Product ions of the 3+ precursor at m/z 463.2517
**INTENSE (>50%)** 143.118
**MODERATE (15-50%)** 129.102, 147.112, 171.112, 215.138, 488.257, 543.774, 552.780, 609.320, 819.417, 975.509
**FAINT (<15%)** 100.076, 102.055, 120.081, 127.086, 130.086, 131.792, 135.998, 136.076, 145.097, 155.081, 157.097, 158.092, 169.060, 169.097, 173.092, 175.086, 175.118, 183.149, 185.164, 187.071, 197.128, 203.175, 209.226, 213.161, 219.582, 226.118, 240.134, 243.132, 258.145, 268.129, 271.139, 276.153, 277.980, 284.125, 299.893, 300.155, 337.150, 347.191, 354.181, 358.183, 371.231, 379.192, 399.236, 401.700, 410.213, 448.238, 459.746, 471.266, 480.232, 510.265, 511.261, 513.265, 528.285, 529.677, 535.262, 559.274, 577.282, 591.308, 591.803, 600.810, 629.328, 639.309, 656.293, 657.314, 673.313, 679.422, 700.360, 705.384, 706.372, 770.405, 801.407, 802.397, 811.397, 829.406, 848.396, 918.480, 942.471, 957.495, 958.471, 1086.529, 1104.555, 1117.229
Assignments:
m/z 102.055: Imm-E
m/z 129.102: y1-H2O
m/z 130.086: y1-NH3
m/z 143.118: a2
m/z 145.097: internal TA-CO
m/z 147.112: y1
m/z 155.081: internal TA-H2O
m/z 157.097: internal GV
m/z 169.060: internal EG-H2O
m/z 171.112: b2
m/z 173.092: internal TA
m/z 185.164: internal VL-CO
m/z 187.071: internal EG
m/z 213.161: internal VL
m/z 215.138: internal LE-CO
m/z 243.132: internal LE
m/z 258.145: y2-H2O
m/z 271.139: internal GVN
m/z 276.153: y2
m/z 300.155: internal LEG
m/z 347.191: y3
m/z 399.236: internal GVNK
m/z 401.700: y7-NH3^2
m/z 410.213: y7^2
m/z 448.238: y4
m/z 459.746: y8^2
m/z 488.257: y9^2
m/z 543.774: y10-H2O^2
m/z 552.780: y10^2
m/z 559.274: y5-H2O
m/z 577.282: y5
m/z 600.810: y11-NH3^2
m/z 609.320: y11^2
m/z 801.407: y7-H2O
m/z 802.397: y7-NH3
m/z 819.417: y7
m/z 918.480: y8
m/z 957.495: y9-H2O
m/z 975.509: y9
m/z 1086.529: y10-H2O
m/z 1104.555: y10
Assignment: AVLEGVNKETAEK (confidence 99%)
Mods: none | Formula: C59H102N16O22 | Monoisotopic mass: 1386.7355 Da | Cleavages seen: 10 of 12 | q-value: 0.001 | Observed mass: 1386.733 Da | Order not shown by the fragments: A1-V2, N7-K8

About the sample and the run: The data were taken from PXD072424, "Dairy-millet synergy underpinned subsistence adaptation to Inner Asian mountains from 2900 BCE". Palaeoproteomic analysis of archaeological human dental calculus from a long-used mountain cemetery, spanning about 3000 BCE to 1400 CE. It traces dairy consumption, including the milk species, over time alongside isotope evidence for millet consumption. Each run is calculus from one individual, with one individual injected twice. The protein sample was treated with trypsin for digestion. MS instrument: Q Exactive HF.